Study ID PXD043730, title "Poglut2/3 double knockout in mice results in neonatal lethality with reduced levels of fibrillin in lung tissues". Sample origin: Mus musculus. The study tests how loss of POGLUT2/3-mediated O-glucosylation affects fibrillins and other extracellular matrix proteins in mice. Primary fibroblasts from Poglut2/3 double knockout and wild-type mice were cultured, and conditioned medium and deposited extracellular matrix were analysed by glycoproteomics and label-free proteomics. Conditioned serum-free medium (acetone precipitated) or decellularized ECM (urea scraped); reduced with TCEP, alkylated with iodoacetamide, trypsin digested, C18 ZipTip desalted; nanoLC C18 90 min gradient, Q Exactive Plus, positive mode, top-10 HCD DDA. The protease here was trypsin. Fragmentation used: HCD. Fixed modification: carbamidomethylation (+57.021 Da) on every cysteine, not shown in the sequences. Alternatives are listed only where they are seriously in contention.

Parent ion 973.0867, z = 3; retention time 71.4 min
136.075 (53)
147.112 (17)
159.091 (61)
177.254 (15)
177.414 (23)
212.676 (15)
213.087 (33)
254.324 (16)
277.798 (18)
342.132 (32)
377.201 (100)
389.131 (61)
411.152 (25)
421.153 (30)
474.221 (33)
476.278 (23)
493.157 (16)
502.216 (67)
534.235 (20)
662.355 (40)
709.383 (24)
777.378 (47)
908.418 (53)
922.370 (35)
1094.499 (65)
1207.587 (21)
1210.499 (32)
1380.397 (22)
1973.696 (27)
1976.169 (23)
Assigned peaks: 147.11 -> y_1, 377.20 -> y_3, 476.28 -> y_4, 662.36 -> y_5, 777.38 -> y_6, 908.42 -> y_7, 1094.50 -> y_8, 1207.59 -> y_9, 389.13 -> b_3, 502.22 -> b_4, 922.37 -> b_7, 474.22 -> a_4, 213.09 -> internal PD, 342.13 -> internal PDE, 421.15 -> internal PCY, 534.24 -> internal IPCY, 136.08 -> Y immonium, 159.09 -> W immonium
Likeliest peptide: CPMIPCYISSPDECLWMDWVTEK [near certain]
Molecular formula: C128H189N29O39S5 | Precursor error: +2.8 ppm | Protein match: Metalloproteinase inhibitor 2 (Timp2, P25785) | Location: 159-181 | Species: Mus musculus | Precursor neutral mass: 2916.238 Da | Order not fixed by the main ion series: C1-M3, P5-Y7, I8-C14, T21-E22